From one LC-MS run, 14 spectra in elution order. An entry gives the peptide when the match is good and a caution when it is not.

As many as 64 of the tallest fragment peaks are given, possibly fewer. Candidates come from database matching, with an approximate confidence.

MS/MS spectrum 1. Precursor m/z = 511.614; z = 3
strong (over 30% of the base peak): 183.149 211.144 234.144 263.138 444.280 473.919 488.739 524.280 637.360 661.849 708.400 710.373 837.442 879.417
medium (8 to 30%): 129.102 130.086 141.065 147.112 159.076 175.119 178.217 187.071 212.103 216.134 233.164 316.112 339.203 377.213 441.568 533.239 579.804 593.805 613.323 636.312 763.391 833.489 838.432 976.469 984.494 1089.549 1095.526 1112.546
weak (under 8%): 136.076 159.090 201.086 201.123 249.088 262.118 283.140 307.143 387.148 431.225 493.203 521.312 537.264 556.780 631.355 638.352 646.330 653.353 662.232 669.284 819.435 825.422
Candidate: IPPLQAD[Dehydrated]KEDPISK, 0.40; alternatively IPPLQADKED[Dehydrated]PISK, 0.40
Localization is not certain.
Peaks accounted for for the first candidate: 661.849 -> y12++, 473.919 -> y13+++, 444.280 -> y4, 710.373 -> y13++, 183.149 -> a2, 234.144 -> y2, 211.144 -> b2, 129.102 -> y1-H2O, 147.112 -> y1, 984.494 -> y9, 613.323 -> y11++, 1089.549 -> b10, 1095.526 -> y10-NH3, 441.568 -> y12+++, 216.134 -> y2-H2O, 1112.546 -> y10, 593.805 -> b11++, 339.203 -> internal PLQ, 130.086 -> y1-NH3, 556.780 -> y10++

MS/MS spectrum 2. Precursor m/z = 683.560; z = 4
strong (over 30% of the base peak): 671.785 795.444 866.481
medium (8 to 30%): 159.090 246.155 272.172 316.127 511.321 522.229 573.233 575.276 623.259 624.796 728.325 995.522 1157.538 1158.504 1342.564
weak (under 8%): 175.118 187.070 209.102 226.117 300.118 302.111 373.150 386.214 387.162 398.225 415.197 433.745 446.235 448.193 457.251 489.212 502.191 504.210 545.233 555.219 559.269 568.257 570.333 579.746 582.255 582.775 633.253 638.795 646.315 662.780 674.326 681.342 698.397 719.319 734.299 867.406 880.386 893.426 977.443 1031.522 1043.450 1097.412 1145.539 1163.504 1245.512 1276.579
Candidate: MDKEETKDWILPSDYD[Dehydrated]HAEAEAR, 0.90
Formula: C118H175N31O42S
Peaks accounted for: 671.785 -> y12++, 728.325 -> y13++, 159.090 -> Imm-W, 522.229 -> y9++, 246.155 -> y2, 623.259 -> y11++, 1342.564 -> y12, 575.276 -> y5, 1245.512 -> y11, 1043.450 -> y9, 209.102 -> internal HA, 448.193 -> y12+++, 662.780 -> y12-H2O++, 302.111 -> internal DW, 446.235 -> y4, 579.746 -> y10++, 300.118 -> internal PSD, 1276.579 -> b10, 489.212 -> b8++, 880.386 -> y8, 582.255 -> b9++, 175.118 -> y1, 638.795 -> b10++, 1163.504 -> b9, 415.197 -> internal DWI, 504.210 -> b4, 633.253 -> b5, 734.299 -> b6, 867.406 -> y22+++, 646.315 -> y6, 719.319 -> y13-H2O++

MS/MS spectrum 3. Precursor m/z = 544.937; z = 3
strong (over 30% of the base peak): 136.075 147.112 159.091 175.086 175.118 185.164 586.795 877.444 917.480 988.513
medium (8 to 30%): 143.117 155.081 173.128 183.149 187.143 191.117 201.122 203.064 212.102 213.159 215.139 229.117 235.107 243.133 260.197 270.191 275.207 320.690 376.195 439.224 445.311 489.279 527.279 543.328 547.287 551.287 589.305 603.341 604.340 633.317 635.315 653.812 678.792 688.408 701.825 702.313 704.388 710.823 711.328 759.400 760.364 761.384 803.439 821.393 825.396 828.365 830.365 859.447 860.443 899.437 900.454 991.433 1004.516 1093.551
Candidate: IVDDW[Oxidation]ANDGWGLKK, 0.70
Peaks accounted for: 185.164 -> a2, 988.513 -> y9, 159.091 -> Imm-W, 586.795 -> y10-H2O++, 917.480 -> y8, 147.112 -> y1, 213.159 -> b2, 803.439 -> y7, 760.364 -> y13++, 688.408 -> y6, 711.328 -> y12++ isotope, 445.311 -> y4, 710.823 -> y12++, 830.365 -> b7, 275.207 -> y2, 702.313 -> y12-NH3++, 900.454 -> y8-NH3, 701.825 -> y12-H2O++

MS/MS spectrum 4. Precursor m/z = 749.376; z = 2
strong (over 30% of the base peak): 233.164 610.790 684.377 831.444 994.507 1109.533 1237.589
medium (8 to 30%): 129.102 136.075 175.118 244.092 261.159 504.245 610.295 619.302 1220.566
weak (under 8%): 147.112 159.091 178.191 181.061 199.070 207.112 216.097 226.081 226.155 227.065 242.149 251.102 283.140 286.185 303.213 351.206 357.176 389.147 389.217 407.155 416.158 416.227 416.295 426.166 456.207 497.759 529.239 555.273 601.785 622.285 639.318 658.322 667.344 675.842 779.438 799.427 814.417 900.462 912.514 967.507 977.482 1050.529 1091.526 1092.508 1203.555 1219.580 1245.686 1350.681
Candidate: FLQDYFD[Dehydrated]GNLKR, 0.85
Formula: C70H100N18O19
Peaks accounted for: 1109.533 -> y9, 994.507 -> y8, 831.444 -> y7, 233.164 -> a2, 1237.589 -> y10, 610.790 -> y10-NH3++, 684.377 -> y6, 175.118 -> y1, 1220.566 -> y10-NH3, 610.295 -> y10-H2O++, 261.159 -> b2, 244.092 -> internal QD, 136.075 -> Imm-Y, 619.302 -> y10++, 504.245 -> b4, 357.176 -> internal LQD, 242.149 -> internal LQ, 667.344 -> y6-NH3, 389.217 -> b3, 814.417 -> y7-NH3, 497.759 -> y8++, 675.842 -> y11++, 1092.508 -> y9-NH3, 977.482 -> y8-NH3, 303.213 -> y2, 416.227 -> y7++, 407.155 -> internal QDY, 1219.580 -> y10-H2O, 416.158 -> internal FD[Dehydrated]GN, 1350.681 -> y11, 1091.526 -> y9-H2O, 416.295 -> y3, 555.273 -> y9++, 216.097 -> internal QD-CO, 426.166 -> internal DYF, 286.185 -> y2-NH3

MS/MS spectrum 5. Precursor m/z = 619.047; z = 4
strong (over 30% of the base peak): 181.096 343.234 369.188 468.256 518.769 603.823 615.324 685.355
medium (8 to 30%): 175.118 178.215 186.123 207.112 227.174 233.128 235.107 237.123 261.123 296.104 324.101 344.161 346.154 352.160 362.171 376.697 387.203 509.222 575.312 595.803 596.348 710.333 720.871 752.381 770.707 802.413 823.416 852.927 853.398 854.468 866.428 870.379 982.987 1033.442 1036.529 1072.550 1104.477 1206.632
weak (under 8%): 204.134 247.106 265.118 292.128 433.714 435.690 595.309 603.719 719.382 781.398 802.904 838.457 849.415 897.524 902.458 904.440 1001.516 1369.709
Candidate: YC[Carbamidomethyl]GKPYTYAYGLGLNHFVPD[Dehydrated]R, 0.85
Formula: C116H161N29O30S
Peaks accounted for: 369.188 -> y3, 615.324 -> y5, 603.823 -> y11++, 685.355 -> y12++, 468.256 -> y4, 518.769 -> y9++, 866.428 -> y7, 720.871 -> y13++, 752.381 -> y6, 1036.529 -> y9, 207.112 -> internal YA-CO, 870.379 -> b7, 324.101 -> b2, 575.312 -> y10++, 1206.632 -> y11, 982.987 -> y17++, 233.128 -> internal PY-CO, 710.333 -> b12-H2O++, 237.123 -> internal YT-CO, 186.123 -> internal GK, 1104.477 -> b9, 346.154 -> internal C[Carbamidomethyl]GK, 261.123 -> internal PY, 770.707 -> y20+++, 344.161 -> internal PYT-H2O, 362.171 -> internal PYT, 296.104 -> a2, 1033.442 -> b8, 376.697 -> y6++, 352.160 -> y3-NH3, 802.413 -> y14++, 175.118 -> y1, 509.222 -> b4, 235.107 -> internal YA, 852.927 -> y15++, 595.309 -> y11-NH3++, 292.128 -> internal AYG, 433.714 -> y7++, 265.118 -> internal YT, 435.690 -> b7++, 1369.709 -> y12, 247.106 -> internal YT-H2O

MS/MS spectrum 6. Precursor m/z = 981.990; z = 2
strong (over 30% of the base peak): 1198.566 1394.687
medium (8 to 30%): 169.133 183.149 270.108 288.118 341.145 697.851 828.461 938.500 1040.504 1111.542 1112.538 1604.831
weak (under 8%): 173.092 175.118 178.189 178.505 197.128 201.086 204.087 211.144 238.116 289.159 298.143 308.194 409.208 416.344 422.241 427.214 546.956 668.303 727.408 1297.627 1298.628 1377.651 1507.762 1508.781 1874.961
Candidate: AESAPLPVSAD[Dehydrated]DTPEVLNR, 0.45; alternatively AESAPLPVSADD[Dehydrated]TPEVLNR, 0.45
Localization is not certain.
Peaks accounted for for the first candidate: 1394.687 -> y13, 1198.566 -> y11, 1604.831 -> y15, 697.851 -> y13++, 270.108 -> b3-H2O, 183.149 -> internal PL-CO, 828.461 -> y7, 341.145 -> b4-H2O, 169.133 -> internal PV-CO, 1112.538 -> y10 isotope, 1111.542 -> y10, 1040.504 -> y9, 288.118 -> b3, 727.408 -> y6, 1298.628 -> y12 isotope, 1507.762 -> y14, 201.086 -> b2, 211.144 -> internal PL, 1297.627 -> y12, 308.194 -> internal PLP, 197.128 -> internal PV, 427.214 -> internal TPEV, 289.159 -> y2, 1377.651 -> y13-NH3, 175.118 -> y1, 173.092 -> a2

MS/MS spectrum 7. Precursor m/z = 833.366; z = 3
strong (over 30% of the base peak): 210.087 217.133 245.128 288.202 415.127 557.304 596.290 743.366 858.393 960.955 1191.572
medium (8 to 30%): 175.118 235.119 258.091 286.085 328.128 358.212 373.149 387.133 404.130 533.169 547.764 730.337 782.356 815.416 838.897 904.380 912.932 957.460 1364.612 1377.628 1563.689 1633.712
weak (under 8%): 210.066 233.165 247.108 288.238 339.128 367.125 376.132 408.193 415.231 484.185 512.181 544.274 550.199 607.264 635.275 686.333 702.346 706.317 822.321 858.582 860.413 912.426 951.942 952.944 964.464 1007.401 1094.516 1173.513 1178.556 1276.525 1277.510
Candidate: D[Dehydrated]GMEYPFIGEGEPHVDGEPGDLR, 0.85
Formula: C109H156N28O38S
Peaks accounted for: 288.202 -> y2, 1191.572 -> y11, 557.304 -> y5, 743.366 -> y7, 960.955 -> y18++, 245.128 -> internal PF, 217.133 -> internal PF-CO, 858.393 -> y8, 415.127 -> b4, 596.290 -> y11++, 286.085 -> b3, 838.897 -> y16++, 957.460 -> y9, 235.119 -> internal PH, 782.356 -> y15++, 1377.628 -> y13, 1563.689 -> y15, 175.118 -> y1, 387.133 -> a4, 258.091 -> a3, 358.212 -> internal PFI, 547.764 -> y10++, 1094.516 -> y10, 544.274 -> internal PFIGE, 635.275 -> internal PHVDGE, 912.426 -> y17++, 951.942 -> y18-H2O++, 408.193 -> internal YPF, 415.231 -> internal PFIG

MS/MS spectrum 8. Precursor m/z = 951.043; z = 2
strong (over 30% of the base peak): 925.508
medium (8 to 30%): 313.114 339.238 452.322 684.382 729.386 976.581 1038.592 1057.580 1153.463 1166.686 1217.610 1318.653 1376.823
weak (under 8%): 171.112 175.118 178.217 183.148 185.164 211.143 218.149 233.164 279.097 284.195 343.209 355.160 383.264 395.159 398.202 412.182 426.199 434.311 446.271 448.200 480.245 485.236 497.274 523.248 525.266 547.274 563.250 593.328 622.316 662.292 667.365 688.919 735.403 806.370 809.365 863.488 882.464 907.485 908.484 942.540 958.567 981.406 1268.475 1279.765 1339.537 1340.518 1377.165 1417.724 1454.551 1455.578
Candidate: VLD[Dehydrated]SGAPIKIPVGPETLGR, 0.30; alternatively VLDS[Dehydrated]GAPIKIPVGPETLGR, 0.05
Localization is not certain.
Peaks accounted for for the first candidate: 925.508 -> y9, 1376.823 -> y13, 1038.592 -> y10, 976.581 -> b10, 1166.686 -> y11, 339.238 -> internal PIK, 452.322 -> internal PIKI, 729.386 -> y7, 313.114 -> internal D[Dehydrated]SGA, 211.143 -> internal PI, 735.403 -> b8, 183.148 -> internal PI-CO, 688.919 -> y13++, 908.484 -> y9-NH3, 622.316 -> b7, 525.266 -> b6, 480.245 -> internal PVGPE, 175.118 -> y1, 497.274 -> a6, 1279.765 -> y12, 958.567 -> b10-H2O, 446.271 -> y4, 355.160 -> internal LD[Dehydrated]SG, 863.488 -> b9, 171.112 -> internal LG, 942.540 -> precursor-NH3++, 185.164 -> a2

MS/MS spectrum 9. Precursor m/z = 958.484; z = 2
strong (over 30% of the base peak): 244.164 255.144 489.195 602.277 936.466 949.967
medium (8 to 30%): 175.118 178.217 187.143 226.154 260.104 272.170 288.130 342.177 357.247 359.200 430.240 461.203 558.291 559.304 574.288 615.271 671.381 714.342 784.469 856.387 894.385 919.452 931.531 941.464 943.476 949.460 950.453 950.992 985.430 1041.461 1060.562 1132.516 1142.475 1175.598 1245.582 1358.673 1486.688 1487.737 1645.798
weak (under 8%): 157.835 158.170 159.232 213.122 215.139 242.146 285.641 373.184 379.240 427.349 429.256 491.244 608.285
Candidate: TLD[Dehydrated]SWRDEFLIQASPR, 0.65; alternatively TLDS[Dehydrated]WRDEFLIQASPR, 0.15
Localization is not certain.
Peaks accounted for for the first candidate: 255.144 -> y2-NH3, 949.967 -> precursor-NH3++, 558.291 -> y5, 1245.582 -> b10, 1175.598 -> y10, 1060.562 -> y9, 187.143 -> a2, 856.387 -> b7, 272.170 -> y2, 931.531 -> y8, 342.177 -> y3-NH3, 1358.673 -> b11, 985.430 -> b8, 430.240 -> y4, 949.460 -> precursor-H2O++, 359.200 -> y3, 175.118 -> y1, 1132.516 -> b9, 784.469 -> y7, 671.381 -> y6, 215.139 -> b2

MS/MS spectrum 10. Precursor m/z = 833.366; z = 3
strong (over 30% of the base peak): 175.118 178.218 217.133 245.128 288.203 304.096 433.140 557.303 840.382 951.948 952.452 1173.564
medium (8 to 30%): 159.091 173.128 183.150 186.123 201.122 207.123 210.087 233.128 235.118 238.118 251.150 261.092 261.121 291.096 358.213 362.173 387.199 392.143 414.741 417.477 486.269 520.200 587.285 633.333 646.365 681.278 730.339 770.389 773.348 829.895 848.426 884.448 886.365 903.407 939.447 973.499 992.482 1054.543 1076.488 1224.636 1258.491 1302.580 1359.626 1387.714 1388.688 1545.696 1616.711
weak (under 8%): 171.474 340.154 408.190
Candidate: DGMEYPFIGEGEPHVD[Dehydrated]GEPGDLR, 0.80; alternatively DGMEYPFIGEGEPHVDGE[Dehydrated]PGDLR, 0.05
Localization is not certain.
Peaks accounted for for the first candidate: 288.203 -> y2, 1173.564 -> y11, 952.452 -> y18++ isotope, 245.128 -> internal PF, 951.948 -> y18++, 557.303 -> y5, 217.133 -> internal PF-CO, 433.140 -> b4, 840.382 -> y8, 175.118 -> y1, 304.096 -> b3, 939.447 -> y9, 773.348 -> y15++, 587.285 -> y11++, 1545.696 -> y15, 233.128 -> internal YP-CO, 829.895 -> y16++, 358.213 -> internal PFI, 1359.626 -> y13, 261.092 -> internal ME, 261.121 -> internal YP, 235.118 -> internal PH, 207.123 -> internal PH-CO, 408.190 -> internal YPF

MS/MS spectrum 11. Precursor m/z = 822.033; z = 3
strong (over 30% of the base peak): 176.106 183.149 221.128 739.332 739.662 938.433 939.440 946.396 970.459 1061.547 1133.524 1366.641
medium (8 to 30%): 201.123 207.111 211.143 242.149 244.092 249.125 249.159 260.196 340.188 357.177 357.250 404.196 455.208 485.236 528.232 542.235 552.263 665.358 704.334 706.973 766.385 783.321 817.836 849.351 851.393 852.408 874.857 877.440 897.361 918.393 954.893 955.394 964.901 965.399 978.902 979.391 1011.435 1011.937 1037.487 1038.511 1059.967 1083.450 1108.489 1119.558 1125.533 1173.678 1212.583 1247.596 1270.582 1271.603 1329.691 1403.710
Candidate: FTPPLEDSC[Carbamidomethyl]FHYGFNS[Formyl]NYLK, 0.35
Peaks accounted for: 739.662 -> y18+++ isotope, 970.459 -> y8, 1133.524 -> y9, 221.128 -> a2, 739.332 -> y18+++, 1059.967 -> y17++, 552.263 -> internal PPLED, 1011.937 -> y16++ isotope, 260.196 -> y2, 340.188 -> internal PLE, 1108.489 -> y18++, 955.394 -> b16-H2O++, 1011.435 -> y16++, 249.125 -> b2, 706.973 -> y17+++, 954.893 -> y15++, 1270.582 -> y10

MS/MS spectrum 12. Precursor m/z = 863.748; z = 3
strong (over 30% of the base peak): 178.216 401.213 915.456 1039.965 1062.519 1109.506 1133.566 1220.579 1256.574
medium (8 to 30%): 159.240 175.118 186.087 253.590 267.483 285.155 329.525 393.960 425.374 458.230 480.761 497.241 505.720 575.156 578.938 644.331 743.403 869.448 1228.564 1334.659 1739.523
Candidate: VANILHDDC[Carbamidomethyl]AFLSAFGDVS[Formyl]KPER, 0.80; alternatively VANILHDDC[Carbamidomethyl]AFLSAFGDVSK[Formyl]PER, 0.10
Localization is not certain.
Peaks accounted for for the first candidate: 1062.519 -> y9, 915.456 -> y8, 1109.506 -> b10, 1256.574 -> b11, 1220.579 -> y11, 1133.566 -> y10, 1039.965 -> y18++, 401.213 -> y3, 285.155 -> b3, 743.403 -> y6, 175.118 -> y1, 458.230 -> y8++, 644.331 -> y5, 186.087 -> internal AN

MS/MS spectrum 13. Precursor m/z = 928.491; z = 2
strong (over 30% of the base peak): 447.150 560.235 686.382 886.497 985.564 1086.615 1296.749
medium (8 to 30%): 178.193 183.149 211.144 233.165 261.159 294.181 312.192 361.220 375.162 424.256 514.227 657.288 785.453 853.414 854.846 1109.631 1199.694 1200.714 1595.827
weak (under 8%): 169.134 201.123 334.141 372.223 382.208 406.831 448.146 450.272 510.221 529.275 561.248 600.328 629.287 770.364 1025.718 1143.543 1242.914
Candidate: LFDSD[Dehydrated]PITVTVPVEVSR, 0.45; alternatively LFD[Dehydrated]SDPITVTVPVEVSR, 0.35; alternatively LFDS[Dehydrated]DPITVTVPVEVSR, 0.10
Localization is not certain.
Peaks accounted for for the first candidate: 1086.615 -> y10, 1296.749 -> y12, 886.497 -> y8, 686.382 -> y6, 985.564 -> y9, 560.235 -> b5, 447.150 -> internal FDSD[Dehydrated], 183.149 -> internal PI-CO, 233.165 -> a2, 785.453 -> y7, 1199.694 -> y11, 294.181 -> internal PIT-H2O, 312.192 -> internal PIT, 211.144 -> internal PI, 361.220 -> y3, 657.288 -> b6, 1595.827 -> y15, 853.414 -> b8-H2O, 261.159 -> b2, 770.364 -> b7, 201.123 -> internal TV

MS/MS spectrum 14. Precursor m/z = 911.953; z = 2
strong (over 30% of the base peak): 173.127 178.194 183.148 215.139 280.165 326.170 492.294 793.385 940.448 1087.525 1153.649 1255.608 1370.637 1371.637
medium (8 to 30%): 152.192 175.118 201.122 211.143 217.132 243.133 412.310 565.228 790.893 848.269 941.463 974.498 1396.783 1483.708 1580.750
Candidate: ELPLS[Formyl]PAFFGEDGIFR, 0.90
Formula: C86H123N19O25
Peaks accounted for: 1255.608 -> y11, 326.170 -> internal PLS[Formyl], 1371.637 -> y12 isotope, 1370.637 -> y12, 940.448 -> y8, 183.148 -> internal LP-CO, 793.385 -> y7, 1087.525 -> b10, 492.294 -> y4, 215.139 -> a2, 211.143 -> internal LP, 1483.708 -> y13, 243.133 -> b2, 175.118 -> y1, 1580.750 -> y14, 790.893 -> y14++

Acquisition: Organism(s): Homo sapiens. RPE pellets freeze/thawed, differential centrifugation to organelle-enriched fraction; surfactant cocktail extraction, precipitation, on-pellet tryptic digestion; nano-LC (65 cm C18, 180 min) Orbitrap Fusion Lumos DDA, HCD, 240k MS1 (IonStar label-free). Experimental condition: material: retinal pigment epithelium, organelle-enriched fraction; clinical group: no AMD (Minnesota Grading System stage 1). Protein cleavage by trypsin. The data come from Orbitrap Fusion Lumos.